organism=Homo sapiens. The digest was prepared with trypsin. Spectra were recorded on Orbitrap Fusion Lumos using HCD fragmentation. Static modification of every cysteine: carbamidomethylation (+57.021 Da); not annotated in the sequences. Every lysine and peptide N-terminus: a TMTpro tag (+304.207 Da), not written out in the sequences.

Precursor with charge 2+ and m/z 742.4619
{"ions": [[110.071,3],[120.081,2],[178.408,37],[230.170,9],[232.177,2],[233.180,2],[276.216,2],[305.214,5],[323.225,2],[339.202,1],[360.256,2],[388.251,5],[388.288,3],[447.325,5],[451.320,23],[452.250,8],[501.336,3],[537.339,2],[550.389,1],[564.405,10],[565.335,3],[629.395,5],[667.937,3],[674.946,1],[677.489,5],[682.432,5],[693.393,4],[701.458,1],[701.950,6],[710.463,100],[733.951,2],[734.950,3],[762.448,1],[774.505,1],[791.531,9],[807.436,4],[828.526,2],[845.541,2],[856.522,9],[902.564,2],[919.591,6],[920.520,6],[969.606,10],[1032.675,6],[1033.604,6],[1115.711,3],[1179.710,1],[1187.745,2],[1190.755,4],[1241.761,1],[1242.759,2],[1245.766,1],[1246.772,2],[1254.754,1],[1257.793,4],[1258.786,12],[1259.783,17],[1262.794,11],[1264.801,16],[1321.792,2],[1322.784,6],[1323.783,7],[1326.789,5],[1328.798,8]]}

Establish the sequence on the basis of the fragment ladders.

The uncharged mass of the precursor at m/z 742.4619 (2+) is 1482.909 Da.

Starting from water plus a proton (19.018), the y series reads from the C-terminus:
y1 451.320: +432.302 = K(+304.21)
y2 564.405: +113.085 = L/I
y3 677.489: +113.084 = L/I
y4 791.531: +114.042 = N
y5 919.591: +128.060 = Q
y6 1032.675: +113.084 = L/I
Beyond the last y ion, up to the whole peptide (MH+): 451.24 = M(+15.99) with the terminal +304.21

Starting from a proton (1.007), the b series reads from the N-terminus:
b1 452.250: +451.243 = M(+15.99) with the terminal +304.21
b2 565.335: +113.085 = L/I
b3 693.393: +128.058 = Q
b4 807.436: +114.043 = N
b5 920.520: +113.084 = L/I
b6 1033.604: +113.084 = L/I
Subtracting water and the last b ion from MH+: 432.30 = K(+304.21)

We match the spectrum to M[+15.9949]IQNLIK, calculated mass 1482.909 Da. These steps cannot tell L from I.

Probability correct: 99%
Fragment matches: y1 451.320; y2 564.405; y3 677.489; y4 791.531; y5 919.591; y6 1032.675; b1 452.250; b2 565.335; b3 693.393; b4 807.436; b5 920.520; b6 1033.604; y4-NH3 774.505; y5-NH3 902.564; b2-CH4SO 501.336; b3-CH4SO 629.395; b5-CH4SO 856.522; b6-CH4SO 969.606; a2 537.339; prec-CH4SO++ 710.463; prec-NH3++ 733.951; intact tag 305.214